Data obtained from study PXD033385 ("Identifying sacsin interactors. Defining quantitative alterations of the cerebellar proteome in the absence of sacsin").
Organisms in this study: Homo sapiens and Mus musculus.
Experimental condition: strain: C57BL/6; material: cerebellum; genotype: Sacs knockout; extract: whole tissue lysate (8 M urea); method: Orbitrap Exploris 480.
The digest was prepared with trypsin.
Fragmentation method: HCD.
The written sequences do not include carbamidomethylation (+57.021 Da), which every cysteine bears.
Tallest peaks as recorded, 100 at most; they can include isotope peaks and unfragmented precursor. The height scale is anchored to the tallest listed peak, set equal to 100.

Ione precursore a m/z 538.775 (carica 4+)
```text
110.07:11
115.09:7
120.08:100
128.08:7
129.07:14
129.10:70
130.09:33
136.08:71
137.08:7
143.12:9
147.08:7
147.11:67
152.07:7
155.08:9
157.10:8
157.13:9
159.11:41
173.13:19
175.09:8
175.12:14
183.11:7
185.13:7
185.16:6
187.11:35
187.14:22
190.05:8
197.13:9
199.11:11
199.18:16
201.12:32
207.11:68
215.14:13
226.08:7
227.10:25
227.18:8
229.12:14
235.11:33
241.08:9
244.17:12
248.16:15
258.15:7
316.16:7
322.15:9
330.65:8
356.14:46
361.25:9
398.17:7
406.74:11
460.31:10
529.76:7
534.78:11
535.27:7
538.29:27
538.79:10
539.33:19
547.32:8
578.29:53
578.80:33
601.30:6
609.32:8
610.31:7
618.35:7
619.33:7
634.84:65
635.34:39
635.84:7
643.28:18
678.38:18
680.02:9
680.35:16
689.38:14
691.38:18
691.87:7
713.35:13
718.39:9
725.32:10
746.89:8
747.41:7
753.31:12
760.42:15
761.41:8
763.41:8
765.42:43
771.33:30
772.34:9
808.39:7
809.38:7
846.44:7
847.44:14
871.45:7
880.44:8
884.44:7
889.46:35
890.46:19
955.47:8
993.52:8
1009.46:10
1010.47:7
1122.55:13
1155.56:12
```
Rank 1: NNREEQIISLFRDNFEK
Conf.: 0.99
Mods: none | Molecular formula: C93H146N28O31 | Theoretical neutral mass: 2151.0709 Da | Bond coverage: 9 of 16 | From protein: Endoribonuclease LACTB2 (Lactb2, Q99KR3) | Observed mass: 2151.071 Da | Residues the ladder does not order: N2-E5, R12-E16
Annotated peaks: 120.08 (Imm-F); 129.10 (y1-H2O); 147.11 (y1); 634.84 (y10^2); 578.29 (y9^2); 635.34 (y10^2 isotope); 130.09 (y1-NH3); 771.33 (b6); 643.28 (b5); 691.38 (y11^2); 680.35 (y16^3 isotope); 753.31 (b6-H2O); 1155.56 (y9); 534.78 (y8^2); 680.02 (y16^3); 772.34 (b6 isotope); 322.15 (b5^2); 955.47 (y7); 746.89 (y12-NH3^2); 635.84 (y10^2 2nd isotope); 691.87 (y11^2 isotope); 884.44 (b7); 808.39 (y6); 258.15 (y2-H2O)
Probable second peptide in the scan: SFYPEEVSSMVLTK/3 at m/z 539.60, with 235.11 (b2); 248.16 (y2); 361.25 (y3); 398.17 (b3); 460.31 (y4); 678.38 (y6); 765.42 (y7); 993.52 (y9)